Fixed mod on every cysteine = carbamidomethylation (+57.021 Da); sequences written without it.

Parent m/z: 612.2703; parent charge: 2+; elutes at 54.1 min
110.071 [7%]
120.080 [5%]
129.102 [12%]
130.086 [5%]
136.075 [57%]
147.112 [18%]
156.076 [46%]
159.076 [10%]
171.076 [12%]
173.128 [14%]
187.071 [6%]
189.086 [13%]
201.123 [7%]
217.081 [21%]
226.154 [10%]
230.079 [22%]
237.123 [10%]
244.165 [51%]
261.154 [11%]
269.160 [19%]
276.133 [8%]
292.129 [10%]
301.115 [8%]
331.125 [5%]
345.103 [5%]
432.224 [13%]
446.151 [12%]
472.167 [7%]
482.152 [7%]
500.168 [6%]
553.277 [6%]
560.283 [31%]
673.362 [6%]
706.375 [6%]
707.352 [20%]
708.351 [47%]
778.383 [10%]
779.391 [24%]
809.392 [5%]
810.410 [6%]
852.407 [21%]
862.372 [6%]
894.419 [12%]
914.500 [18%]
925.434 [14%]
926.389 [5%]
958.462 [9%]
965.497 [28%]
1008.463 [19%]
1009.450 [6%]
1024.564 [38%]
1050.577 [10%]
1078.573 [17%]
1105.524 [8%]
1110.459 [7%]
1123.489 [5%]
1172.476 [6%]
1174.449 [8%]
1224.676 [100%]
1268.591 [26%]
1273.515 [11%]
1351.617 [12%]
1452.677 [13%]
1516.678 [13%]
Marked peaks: {"y1 +H": 156.08, "y2 +L": 269.16, "y3 +Y": 432.22, "y5 +GA": 560.28, "y6 +F": 707.35, "y7 +A": 778.38, "b2 +TD": 217.08, "b3 +N": 331.13, "b4 +D": 446.15, "b5-17": 500.17, "a2": 189.09, "int(AFG)": 276.13, "int(GAY)": 292.13, "int(NDA)": 301.12, "int(DND)": 345.10, "immonium H": 110.07, "immonium F": 120.08, "immonium Y": 136.08}
Suggested sequence: TDNDAFGAYLH 99%
Modifications: none
Formula: C54H74N14O19
Precursor mass error: +0.5 ppm
Share of listed intensity explained: 29%
Bond coverage: 8 of 10
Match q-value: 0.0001
Protein: Elongation factor Ts (tsf, P64054)
Measured neutral mass: 1222.526 Da
Cleavage: one end was not made by the enzyme
Stretches of unproven order: T1-D2, G7-A8

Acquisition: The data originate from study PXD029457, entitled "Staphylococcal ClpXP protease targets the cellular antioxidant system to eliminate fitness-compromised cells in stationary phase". The analysed material came from Staphylococcus aureus. Enzyme: trypsin. What were the spectra measured on? Orbitrap Fusion Lumos.